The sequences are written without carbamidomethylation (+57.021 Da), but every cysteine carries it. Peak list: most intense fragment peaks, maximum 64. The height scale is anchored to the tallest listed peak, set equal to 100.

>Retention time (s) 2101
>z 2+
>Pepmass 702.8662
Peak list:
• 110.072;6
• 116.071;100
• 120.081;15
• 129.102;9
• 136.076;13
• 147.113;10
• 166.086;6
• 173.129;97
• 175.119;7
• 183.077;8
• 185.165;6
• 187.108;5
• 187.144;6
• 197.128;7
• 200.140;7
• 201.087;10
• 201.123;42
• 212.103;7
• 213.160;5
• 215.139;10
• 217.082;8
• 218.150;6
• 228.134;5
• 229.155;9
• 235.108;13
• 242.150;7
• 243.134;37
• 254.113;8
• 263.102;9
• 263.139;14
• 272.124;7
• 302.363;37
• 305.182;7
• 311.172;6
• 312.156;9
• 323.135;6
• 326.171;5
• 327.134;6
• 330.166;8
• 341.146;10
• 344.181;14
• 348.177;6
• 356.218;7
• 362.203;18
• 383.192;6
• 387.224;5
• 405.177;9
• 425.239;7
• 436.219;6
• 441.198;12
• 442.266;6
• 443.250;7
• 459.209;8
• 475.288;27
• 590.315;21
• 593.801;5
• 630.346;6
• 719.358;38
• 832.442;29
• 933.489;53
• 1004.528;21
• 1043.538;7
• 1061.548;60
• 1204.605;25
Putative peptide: SLE(me)GATLEDLGSAK
P(correct): 90%
Chemical formula: C59H101N15O24
Theoretical neutral mass: 1403.7144 Da
Precursor error: +2.5 ppm
Share of listed intensity explained: 60%
Backbone bonds with an ion: 12 of 13
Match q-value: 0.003
Order not fixed by the main ion series: S1-L2
Ions assigned: 147.11 (y1+ +K), 218.15 (y2+ +A), 305.18 (y3+ +S), 362.20 (y4+ +G), 475.29 (y5+ +L), 590.32 (y6+ +D), 719.36 (y7+ +E), 832.44 (y8+ +L), 933.49 (y9+ +T), 1004.53 (y10+ +A), 1061.55 (y11+ +G), 1204.61 (y12+ +E(me)), 201.12 (b2+ +SL), 344.18 (b3+ +E(me)), 129.10 (y1-H2O+), 200.14 (y2-H2O+), 593.80 (y12-H2O++), 326.17 (b3-H2O+), 383.19 (b4-H2O+), 173.13 (a2+), 183.08 (int. E(me)G-H2O), 187.14 (int. TL-CO), 197.13 (int. TL-H2O), 201.09 (int. E(me)G), 215.14 (int. TL), 243.13 (int. LE), 254.11 (int. E(me)GA-H2O), 272.12 (int. E(me)GA), 459.21 (int. TLED)

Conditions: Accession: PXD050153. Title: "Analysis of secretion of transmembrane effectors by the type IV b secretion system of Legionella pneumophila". Sample organism: Legionella pneumophila. Digested with trypsin. Fragmentation by HCD; spectra measured on Q Exactive.